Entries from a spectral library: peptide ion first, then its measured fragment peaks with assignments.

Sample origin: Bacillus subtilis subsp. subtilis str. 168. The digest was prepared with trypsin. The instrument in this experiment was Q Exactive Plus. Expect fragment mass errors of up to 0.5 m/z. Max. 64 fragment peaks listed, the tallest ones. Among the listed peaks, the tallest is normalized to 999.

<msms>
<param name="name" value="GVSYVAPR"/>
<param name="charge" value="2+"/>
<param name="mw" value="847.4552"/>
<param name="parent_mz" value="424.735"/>
<MZ>123.2 129.1 130.2 136.5 147.1 148.3 157.0 162.7 166.2 173.0 175.1 182.2 183.1 184.2 198.7 205.2 205.9 214.1 216.1 223.4 225.8 229.5 232.6 239.1 241.2 244.1 246.2 251.0 253.3 272.2 306.2 323.1 324.2 325.3 337.7 343.3 346.7 388.5 389.2 442.4 443.5 453.0 462.2 478.2 488.1 505.9 507.2 545.2 547.2 558.8 577.1 578.1 596.3 603.4 605.6 620.4 676.3 692.4 693.3 699.2 702.4 715.7 729.7 759.4</MZ>
<RelativeIntensity>18 60 28 21 17 22 93 23 87 36 38 46 25 20 37 30 25 19 21 52 30 40 58 38 24 27 28 158 47 218 145 265 999 280 176 576 293 111 323 581 76 30 16 70 143 330 33 18 17 43 136 40 22 19 164 22 20 637 80 18 27 16 22 23</RelativeIntensity>
<assignment>"" "a2" "" "" "" "" "b2" "" "" "" "y1" "" "" "" "" "" "" "" "a3" "" "" "" "" "" "" "b3" "" "" "" "y2" "" "" "" "" "y6-H2O^2" "y3" "y6^2" "" "b4-H2O" "y4" "y4 iso1" "" "" "" "b5-H2O" "" "" "" "" "" "b6" "b6 iso1" "" "" "y5" "" "" "y6" "y6 iso1" "" "" "" "" ""</assignment>
</msms>
Confidence: 99%

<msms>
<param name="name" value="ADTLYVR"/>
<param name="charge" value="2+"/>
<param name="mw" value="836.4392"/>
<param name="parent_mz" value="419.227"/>
<MZ>175.2 181.0 187.1 189.1 200.0 216.8 226.1 252.3 270.0 274.2 275.3 288.1 295.0 311.1 337.1 355.1 365.1 366.4 373.9 374.8 383.1 437.3 438.3 447.3 546.1 550.3 551.4 564.1 576.4 645.1 650.9 651.5 652.5 657.4 658.3 663.3 731.4 732.4 748.4 766.5 767.5</MZ>
<RelativeIntensity>74 22 32 10 47 23 11 18 33 203 17 126 41 57 69 169 79 374 58 355 251 999 104 11 51 486 65 41 19 58 14 84 14 40 11 26 381 89 30 49 11</RelativeIntensity>
<assignment>"y1" "" "b2" "" "" "" "" "" "b3-H2O" "y2" "" "b3" "" "" "" "" "" "" "" "y6-H2O^2" "" "y3" "y3 iso1" "" "" "y4" "y4 iso1" "" "" "" "" "y5" "y5 iso1" "" "" "b6" "" "" "y6-H2O" "y6" "y6 iso1"</assignment>
</msms>
Confidence: 99%